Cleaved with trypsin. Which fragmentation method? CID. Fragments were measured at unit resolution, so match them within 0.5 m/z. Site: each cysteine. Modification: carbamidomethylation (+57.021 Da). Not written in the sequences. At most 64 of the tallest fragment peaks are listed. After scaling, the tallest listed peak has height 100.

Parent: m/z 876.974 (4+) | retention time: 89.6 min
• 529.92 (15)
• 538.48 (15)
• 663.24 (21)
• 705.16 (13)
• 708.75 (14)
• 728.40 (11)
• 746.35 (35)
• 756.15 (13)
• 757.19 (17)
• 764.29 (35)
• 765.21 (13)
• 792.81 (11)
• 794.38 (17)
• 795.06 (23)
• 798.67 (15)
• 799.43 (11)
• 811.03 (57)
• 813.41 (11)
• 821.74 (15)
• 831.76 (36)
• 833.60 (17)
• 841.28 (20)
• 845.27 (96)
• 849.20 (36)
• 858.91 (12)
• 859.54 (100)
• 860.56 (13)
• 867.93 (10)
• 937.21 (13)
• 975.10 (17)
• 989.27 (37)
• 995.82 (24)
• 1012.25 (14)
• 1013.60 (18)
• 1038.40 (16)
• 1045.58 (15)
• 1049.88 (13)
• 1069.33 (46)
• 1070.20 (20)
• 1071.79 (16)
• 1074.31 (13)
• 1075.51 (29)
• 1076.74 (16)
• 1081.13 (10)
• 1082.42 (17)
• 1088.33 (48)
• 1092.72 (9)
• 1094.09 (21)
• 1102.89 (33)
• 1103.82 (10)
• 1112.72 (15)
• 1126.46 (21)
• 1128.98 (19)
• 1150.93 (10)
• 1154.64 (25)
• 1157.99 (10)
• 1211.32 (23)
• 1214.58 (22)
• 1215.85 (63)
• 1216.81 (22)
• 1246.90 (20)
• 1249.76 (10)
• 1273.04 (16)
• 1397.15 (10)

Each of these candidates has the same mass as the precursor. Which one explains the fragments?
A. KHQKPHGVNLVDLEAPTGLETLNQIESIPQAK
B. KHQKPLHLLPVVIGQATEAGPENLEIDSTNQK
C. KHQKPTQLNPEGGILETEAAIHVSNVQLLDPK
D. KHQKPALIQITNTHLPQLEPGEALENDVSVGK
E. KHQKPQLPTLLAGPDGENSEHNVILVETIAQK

KHQKPTQLNPEGGILETEAAIHVSNVQLLDPK, labeled C. Counting the matched b and y ions gives 11 for A, 3 for B, 28 for C, 5 for D and 6 for E.

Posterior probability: 99%
Peak labels:
mz,ion
538.48,b9++
811.03,y23+++
821.74,b15++
831.76,b23+++
849.20,y24+++
867.93,y16++
989.27,y18++
1013.60,y9
1045.58,y19++
1074.31,y20++
1075.51,b9
1088.33,b30+++
1102.89,y21++
1112.72,y10
1128.98,b21++
1154.64,b10-H2O
1215.85,y23++
1246.90,b23++
1249.76,y11
1273.04,y24++